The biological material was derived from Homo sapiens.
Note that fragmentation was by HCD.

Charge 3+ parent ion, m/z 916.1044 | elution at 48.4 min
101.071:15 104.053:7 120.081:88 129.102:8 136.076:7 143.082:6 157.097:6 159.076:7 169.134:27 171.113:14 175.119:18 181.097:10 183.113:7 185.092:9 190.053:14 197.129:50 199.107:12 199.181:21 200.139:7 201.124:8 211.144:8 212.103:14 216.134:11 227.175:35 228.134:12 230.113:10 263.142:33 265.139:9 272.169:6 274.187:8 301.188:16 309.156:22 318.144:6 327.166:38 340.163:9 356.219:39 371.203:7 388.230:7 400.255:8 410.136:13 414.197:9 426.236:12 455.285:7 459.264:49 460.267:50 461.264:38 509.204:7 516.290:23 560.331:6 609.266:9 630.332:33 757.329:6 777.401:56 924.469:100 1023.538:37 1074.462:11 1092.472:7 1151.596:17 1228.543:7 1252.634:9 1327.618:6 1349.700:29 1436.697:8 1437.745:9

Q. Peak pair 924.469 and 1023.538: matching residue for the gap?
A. The spacing comes out at 99.069. That corresponds to valine (V), residue mass 99.068.

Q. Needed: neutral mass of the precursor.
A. By the relation M = (m/z − 1.00728) × 3, M is 2745.291 Da.

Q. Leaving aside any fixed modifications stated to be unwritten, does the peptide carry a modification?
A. None to report.

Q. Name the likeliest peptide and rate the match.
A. AASGPNQMSFTFASPTQVFFNGANVR, firm

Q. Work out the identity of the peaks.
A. y1 = 175.119; y2 = 274.187; y3 = 388.230; y4 = 459.264; y5 = 516.290; y6 = 630.332; y7 = 777.401; y8 = 924.469; y9 = 1023.538; y10 = 1151.596; y11 = 1252.634; y12 = 1349.700; b2 = 143.082; b3 = 230.113; b8 = 757.329; b11 = 1092.472; y3-NH3 = 371.203; b3-H2O = 212.103; b7-NH3 = 609.266; b11-H2O = 1074.462; internal SP-CO = 157.097; internal AS = 159.076; internal PT-CO = 171.113; internal PT-H2O = 181.097; internal SP = 185.092; internal PT = 199.107; internal QV-CO = 200.139; internal QV = 228.134; internal PTQ-H2O = 309.156; internal PTQ = 327.166; internal PNQ = 340.163; internal SPTQ = 414.197; internal PTQV = 426.236; Imm-Q = 101.071; Imm-M = 104.053; Imm-F = 120.081

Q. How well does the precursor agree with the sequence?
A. The error is -2.0 ppm, given a calculated m/z of 916.1063.

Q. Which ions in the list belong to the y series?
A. y1, y2, y3, y4, y5, y6, y7, y8, y9, y10, y11 and y12.

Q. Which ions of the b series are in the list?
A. b2, b3, b8 and b11.

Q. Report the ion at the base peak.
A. m/z: 924.469 | Ion: y8 | Description: the last 8 residues (FFNGANVR), charge 1+